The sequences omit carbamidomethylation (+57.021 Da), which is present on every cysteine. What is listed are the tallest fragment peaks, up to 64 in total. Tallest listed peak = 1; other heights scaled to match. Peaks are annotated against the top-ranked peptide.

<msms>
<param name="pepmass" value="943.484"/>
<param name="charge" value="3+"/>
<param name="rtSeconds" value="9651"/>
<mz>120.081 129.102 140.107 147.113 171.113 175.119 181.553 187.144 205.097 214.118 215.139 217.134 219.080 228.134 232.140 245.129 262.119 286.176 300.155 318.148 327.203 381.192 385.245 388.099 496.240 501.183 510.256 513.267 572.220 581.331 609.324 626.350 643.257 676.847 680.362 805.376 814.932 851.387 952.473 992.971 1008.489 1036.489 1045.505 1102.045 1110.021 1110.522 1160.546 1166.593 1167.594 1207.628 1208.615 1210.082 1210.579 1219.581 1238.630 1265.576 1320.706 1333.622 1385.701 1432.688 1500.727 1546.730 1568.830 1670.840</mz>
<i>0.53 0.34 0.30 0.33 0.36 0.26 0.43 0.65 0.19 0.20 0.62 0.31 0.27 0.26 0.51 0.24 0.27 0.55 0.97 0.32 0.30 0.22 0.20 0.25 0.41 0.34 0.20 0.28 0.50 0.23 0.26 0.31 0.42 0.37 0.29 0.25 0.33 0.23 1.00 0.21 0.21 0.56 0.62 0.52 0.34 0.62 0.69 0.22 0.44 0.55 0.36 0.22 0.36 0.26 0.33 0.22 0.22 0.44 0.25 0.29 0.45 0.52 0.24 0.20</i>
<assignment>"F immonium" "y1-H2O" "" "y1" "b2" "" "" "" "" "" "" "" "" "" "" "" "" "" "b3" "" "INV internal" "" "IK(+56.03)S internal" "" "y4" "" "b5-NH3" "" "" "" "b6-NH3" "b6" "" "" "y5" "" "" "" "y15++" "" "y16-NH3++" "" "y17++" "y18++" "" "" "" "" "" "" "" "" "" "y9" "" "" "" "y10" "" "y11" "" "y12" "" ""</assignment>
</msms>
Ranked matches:
1. LGEINVIGEPFLNVNCEHIK(+56.03)SFDK [90%]
Elemental formula: C127H198N32O39S | Monoisotopic mass: 2827.4215 Da | Bond coverage: 12 of 23 | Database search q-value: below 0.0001 | Protein match: DNA replication licensing factor MCM4 (MCM4, P33991) | Residues: 197-220 | Neutral mass: 2827.430 Da

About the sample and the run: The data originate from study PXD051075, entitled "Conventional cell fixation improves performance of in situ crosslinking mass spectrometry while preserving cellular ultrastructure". Species in the dataset: Escherichia coli and Homo sapiens. Experimental condition: strain: A549; material: cells; treatment: no fixation; dose: 1 mM labeling reagent; time: 30 min labeling; medium: Ham's F-12K with 10% FBS. Digestion was done with trypsin. MS instrument: Orbitrap Eclipse | fragmentation: HCD.